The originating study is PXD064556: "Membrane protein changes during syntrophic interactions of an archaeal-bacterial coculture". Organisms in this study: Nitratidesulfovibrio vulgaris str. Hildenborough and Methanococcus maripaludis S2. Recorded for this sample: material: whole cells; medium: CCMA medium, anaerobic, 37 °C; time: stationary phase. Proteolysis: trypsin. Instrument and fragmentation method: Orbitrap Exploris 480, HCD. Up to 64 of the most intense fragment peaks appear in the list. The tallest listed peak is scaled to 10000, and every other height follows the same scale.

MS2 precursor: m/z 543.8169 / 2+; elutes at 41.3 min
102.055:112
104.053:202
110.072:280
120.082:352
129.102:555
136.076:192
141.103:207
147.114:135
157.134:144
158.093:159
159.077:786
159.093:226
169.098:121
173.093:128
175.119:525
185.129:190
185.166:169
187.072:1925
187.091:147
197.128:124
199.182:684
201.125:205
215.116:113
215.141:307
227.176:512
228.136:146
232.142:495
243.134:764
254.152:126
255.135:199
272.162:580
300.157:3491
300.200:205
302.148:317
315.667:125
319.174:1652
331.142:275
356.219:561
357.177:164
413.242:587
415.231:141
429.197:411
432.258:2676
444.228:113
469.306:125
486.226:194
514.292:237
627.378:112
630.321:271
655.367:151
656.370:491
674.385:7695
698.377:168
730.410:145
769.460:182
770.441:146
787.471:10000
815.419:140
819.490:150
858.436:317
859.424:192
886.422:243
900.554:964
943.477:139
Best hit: DAILEILSGR, firm, 99%
Chemical formula: C47H83N13O16
Theoretical neutral mass: 1085.6081 Da
Mass error: +10.3 ppm
Explained intensity: 84%
Bond coverage: 7 of 9
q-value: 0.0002
Residues the ladder does not order: D1-A2, E5-I6
Fragment assignments: immonium E at 102.06, internal-AI-CO at 157.13, y1-NH3 at 158.09, a2 at 159.08, y1 at 175.12, internal-AI at 185.13, b2 at 187.07, internal-IL-CO at 199.18, internal-LS at 201.13, y2-NH3 at 215.12, internal-LE-CO at 215.14, internal-IL at 227.18, y2 at 232.14, internal-LE at 243.13, a3 at 272.16, b3 at 300.16, y3-NH3 at 302.15, y3 at 319.17, internal-ILE at 356.22, b4 at 413.24, y4-NH3 at 415.23, y4 at 432.26, internal-ILEI at 469.31, a6 at 627.38, b6 at 655.37, y6-H2O at 656.37, y6 at 674.39, y7-H2O at 769.46, y7-NH3 at 770.44, y7 at 787.47, y8 at 900.55